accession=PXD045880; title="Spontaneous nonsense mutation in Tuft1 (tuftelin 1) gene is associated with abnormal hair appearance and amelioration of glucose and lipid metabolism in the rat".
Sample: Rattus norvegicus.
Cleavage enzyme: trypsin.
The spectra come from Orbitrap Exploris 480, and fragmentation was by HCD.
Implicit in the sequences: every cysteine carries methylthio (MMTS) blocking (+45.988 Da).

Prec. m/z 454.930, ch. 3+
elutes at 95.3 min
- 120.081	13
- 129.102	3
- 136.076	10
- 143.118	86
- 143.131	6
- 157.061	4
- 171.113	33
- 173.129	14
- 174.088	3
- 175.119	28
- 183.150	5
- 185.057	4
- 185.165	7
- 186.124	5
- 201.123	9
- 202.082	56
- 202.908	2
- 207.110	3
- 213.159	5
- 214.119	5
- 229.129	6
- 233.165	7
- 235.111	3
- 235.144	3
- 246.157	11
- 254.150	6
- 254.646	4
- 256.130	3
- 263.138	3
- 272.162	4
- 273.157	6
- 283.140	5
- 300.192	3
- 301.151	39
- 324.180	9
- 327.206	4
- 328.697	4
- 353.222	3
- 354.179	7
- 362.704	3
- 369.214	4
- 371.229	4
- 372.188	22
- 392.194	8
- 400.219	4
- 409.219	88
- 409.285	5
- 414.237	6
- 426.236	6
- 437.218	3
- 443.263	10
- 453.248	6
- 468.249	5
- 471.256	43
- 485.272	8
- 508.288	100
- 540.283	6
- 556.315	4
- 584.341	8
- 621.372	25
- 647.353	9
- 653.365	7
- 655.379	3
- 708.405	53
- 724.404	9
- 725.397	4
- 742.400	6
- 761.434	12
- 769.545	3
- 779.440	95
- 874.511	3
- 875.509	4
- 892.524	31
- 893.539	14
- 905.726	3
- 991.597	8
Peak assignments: 136.076 = immonium Y, 143.118 = a2, 171.113 = b2, 173.129 = internal SL-CO, 174.088 = internal SN-CO, 175.119 = y1, 185.165 = internal VI-CO, 186.124 = internal NV-CO, 201.123 = internal SL, 202.082 = internal SN, 213.159 = internal VI, 214.119 = internal NV, 229.129 = y2-NH3, 235.144 = internal VY-CO, 246.157 = y2, 254.150 = internal IAS-H2O, 254.646 = y4^2, 263.138 = internal VY, 272.162 = internal IAS, 283.140 = internal VSN-H2O, 300.192 = internal SLV, 301.151 = internal VSN, 354.179 = b4-H2O, 369.214 = y10^3, 371.229 = internal VIAS, 372.188 = b4, 392.194 = y3-NH3, 400.219 = internal VSNV, 409.219 = y3, 414.237 = internal SNVI, 443.263 = a5, 453.248 = b5-H2O, 471.256 = b5, 508.288 = y4, 584.341 = b6, 621.372 = y5, 655.379 = b7, 708.405 = y6, 724.404 = b8-H2O, 761.434 = y7-H2O, 779.440 = y7, 874.511 = y8-H2O, 892.524 = y8, 991.597 = y9
Matches:
* AVSNVIASLVYAR: almost certain
Mods: none
Elemental formula: C61H103N17O18
Theoretical neutral mass: 1361.7667 Da
Matched intensity: 84%
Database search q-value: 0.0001
Observed mass: 1361.768 Da